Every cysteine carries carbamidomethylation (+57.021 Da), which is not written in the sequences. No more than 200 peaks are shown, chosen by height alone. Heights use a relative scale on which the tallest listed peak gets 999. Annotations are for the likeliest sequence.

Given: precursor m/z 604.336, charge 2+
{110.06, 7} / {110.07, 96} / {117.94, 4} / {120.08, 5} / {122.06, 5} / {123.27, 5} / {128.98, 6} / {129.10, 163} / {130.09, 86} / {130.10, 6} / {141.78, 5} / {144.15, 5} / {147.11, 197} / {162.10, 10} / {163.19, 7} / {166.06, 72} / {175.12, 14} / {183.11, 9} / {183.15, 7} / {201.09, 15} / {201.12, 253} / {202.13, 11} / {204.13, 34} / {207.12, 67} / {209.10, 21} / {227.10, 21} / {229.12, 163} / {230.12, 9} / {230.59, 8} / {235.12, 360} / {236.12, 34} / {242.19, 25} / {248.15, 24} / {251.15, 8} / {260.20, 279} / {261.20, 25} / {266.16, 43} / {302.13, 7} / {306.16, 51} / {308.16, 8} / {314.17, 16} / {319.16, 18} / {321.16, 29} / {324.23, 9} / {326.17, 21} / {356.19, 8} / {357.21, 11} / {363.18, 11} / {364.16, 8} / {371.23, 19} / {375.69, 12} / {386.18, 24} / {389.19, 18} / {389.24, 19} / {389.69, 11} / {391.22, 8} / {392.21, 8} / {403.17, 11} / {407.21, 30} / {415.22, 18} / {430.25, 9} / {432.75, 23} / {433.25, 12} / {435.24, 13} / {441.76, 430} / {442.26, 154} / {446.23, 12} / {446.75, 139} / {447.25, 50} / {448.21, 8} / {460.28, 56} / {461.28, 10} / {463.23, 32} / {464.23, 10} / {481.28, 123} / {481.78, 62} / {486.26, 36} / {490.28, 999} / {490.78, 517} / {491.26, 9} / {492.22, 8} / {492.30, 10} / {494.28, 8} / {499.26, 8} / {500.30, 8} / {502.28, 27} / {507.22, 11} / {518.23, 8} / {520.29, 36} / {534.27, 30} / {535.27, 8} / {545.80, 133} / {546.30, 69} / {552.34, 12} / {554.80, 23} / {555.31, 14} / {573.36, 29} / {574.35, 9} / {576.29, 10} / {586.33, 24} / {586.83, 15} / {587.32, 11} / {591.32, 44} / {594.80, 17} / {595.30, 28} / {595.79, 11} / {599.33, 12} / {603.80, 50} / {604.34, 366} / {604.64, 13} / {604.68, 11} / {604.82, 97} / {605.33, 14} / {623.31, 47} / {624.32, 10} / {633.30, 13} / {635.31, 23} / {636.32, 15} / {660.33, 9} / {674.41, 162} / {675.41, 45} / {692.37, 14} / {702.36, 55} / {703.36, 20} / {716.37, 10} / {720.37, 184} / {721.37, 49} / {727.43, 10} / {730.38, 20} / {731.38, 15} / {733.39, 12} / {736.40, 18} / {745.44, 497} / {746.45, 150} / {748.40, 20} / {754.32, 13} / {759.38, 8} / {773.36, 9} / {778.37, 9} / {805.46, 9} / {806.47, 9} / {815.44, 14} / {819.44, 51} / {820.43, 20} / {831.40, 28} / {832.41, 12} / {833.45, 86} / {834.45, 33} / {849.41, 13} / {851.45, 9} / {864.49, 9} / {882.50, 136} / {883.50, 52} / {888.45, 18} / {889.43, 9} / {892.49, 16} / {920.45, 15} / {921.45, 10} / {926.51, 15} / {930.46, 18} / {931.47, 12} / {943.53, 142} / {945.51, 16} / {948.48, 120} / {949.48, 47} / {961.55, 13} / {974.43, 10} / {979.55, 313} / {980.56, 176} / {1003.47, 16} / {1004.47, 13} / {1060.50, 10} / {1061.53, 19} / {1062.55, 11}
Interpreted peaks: 147.11 y1 +K, 260.20 y2 +I, 389.24 y3 +E, 460.28 y4 +A, 573.36 y5 +I, 674.41 y6 +T, 745.44 y7 +A, 882.50 y8 +H, 441.76 y8++, 979.55 y9 +P, 490.28 y9++, 554.80 y10++ +E, 229.12 b2 +VE, 326.17 b3 +P, 463.23 b4 +H, 534.27 b5 +A, 635.31 b6 +T, 748.40 b7 +I, 819.44 b8 +A, 948.48 b9 +E, 129.10 y1-H2O, 130.09 y1-NH3, 242.19 y2-H2O, 371.23 y3-H2O, 727.43 y7-H2O, 864.49 y8-H2O, 432.75 y8-H2O++, 961.55 y9-H2O, 481.28 y9-H2O++, 545.80 y10-H2O++, 308.16 b3-H2O, 730.38 b7-H2O, 201.12 a2, 604.34 parent++, 201.09 internal AE, 207.12 internal PH-CO, 209.10 internal HA, 227.10 internal EP, 235.12 internal PH, 306.16 internal PHA, 314.17 internal IAE, 357.21 internal ATIA, 364.16 internal EPH, 407.21 internal PHAT, 415.22 internal TIAE, 520.29 internal PHATI, 591.32 internal PHATIA, 110.07 Imm-H, 130.10 y1-H2O isotope, 202.13 a2 isotope, 230.12 b2 isotope, 236.12 internal PH isotope, 261.20 y2 isotope, 433.25 y8-H2O++ isotope, 442.26 y8++ isotope, 461.28 y4 isotope, 464.23 b4 isotope, 481.78 y9-H2O++ isotope, 490.78 y9++ isotope, 535.27 b5 isotope, 546.30 y10-H2O++ isotope, 555.31 y10++ isotope, 636.32 b6 isotope, 675.41 y6 isotope, 731.38 b7-H2O isotope, 746.45 y7 isotope, 820.43 b8 isotope, 883.50 y8 isotope, 949.48 b9 isotope, 980.56 y9 isotope
Proposed sequence: VEPHATIAEIK - 0.99
Formula: C54H90N14O17
Share of listed intensity explained: 76%
Bond coverage: 10 of 10
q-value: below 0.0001
Source protein: Very-long-chain enoyl-CoA reductase (TECR, Q9NZ01)
Organism: Homo sapiens
Observed mass: 1206.657 Da

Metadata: Organism(s): Homo sapiens. Conditions of this sample: material: retinal pigment epithelium, organelle-enriched fraction; clinical group: no AMD (Minnesota Grading System stage 1). The proteins had been digested by trypsin. The mass spectrometer used for acquisition was Orbitrap Fusion Lumos.